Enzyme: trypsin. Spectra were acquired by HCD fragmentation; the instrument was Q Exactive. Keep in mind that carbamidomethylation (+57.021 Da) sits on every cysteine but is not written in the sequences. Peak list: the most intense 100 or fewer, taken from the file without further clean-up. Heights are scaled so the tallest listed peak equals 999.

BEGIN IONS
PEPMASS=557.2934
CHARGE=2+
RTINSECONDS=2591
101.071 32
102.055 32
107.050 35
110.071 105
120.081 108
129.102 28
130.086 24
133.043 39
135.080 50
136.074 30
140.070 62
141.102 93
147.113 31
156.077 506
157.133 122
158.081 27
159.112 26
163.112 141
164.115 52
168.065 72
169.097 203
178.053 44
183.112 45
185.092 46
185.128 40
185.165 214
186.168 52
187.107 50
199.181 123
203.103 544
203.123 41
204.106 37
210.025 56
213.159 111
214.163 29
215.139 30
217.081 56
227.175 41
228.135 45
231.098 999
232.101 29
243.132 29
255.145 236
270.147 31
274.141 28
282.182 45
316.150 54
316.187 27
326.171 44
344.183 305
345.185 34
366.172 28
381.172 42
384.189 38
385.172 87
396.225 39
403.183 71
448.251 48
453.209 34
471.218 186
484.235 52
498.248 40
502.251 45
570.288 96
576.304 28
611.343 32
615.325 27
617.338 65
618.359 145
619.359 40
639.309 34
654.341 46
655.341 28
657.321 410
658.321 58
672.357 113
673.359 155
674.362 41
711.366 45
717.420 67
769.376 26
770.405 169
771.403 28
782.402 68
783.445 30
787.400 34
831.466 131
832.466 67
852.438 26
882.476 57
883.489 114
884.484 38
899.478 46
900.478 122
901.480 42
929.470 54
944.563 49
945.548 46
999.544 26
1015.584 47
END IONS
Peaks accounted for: immonium E (102.055) | immonium H (110.071) | y(1) (156.077) | int SV-CO (159.112) | int SV-H2O (169.097) | int SV (187.107) | int LI-CO (199.181) | a(2) (203.103) | a(2) 13C (204.106) | int EL-CO (215.139) | int SE (217.081) | int LI (227.175) | b(2) (231.098) | b(2) 13C (232.101) | int EL (243.132) | y(2) (255.145) | int SVS (274.141) | int VSE (316.150) | a(3) (316.187) | b(3)-H2O (326.171) | b(3) (344.183) | b(3) 13C (345.185) | y(3) (384.189) | int SVSE (403.183) | y(4)-H2O (453.209) | y(4) (471.218) | y(5) (570.288) | y(6)-H2O (639.309) | y(6) (657.321) | y(6) 13C (658.321) | y(7) (770.405) | y(7) 13C (771.403) | y(8) (883.489)
Top candidate: TELISVSEVH
Match confidence: near certain
Mods: none
Elemental formula: C48H80N12O18
Calculated mass: 1112.5714 Da
Error: +0.8 ppm
Explained intensity: 55%
Protein: Signal transducer and activator of transcription 1-alpha/beta (STAT1, P42224)
Position in protein: 704-713
Taxon: Homo sapiens
Observed mass: 1112.572 Da
Specificity: one end was not made by the enzyme
Residues the ladder does not order: T1-E2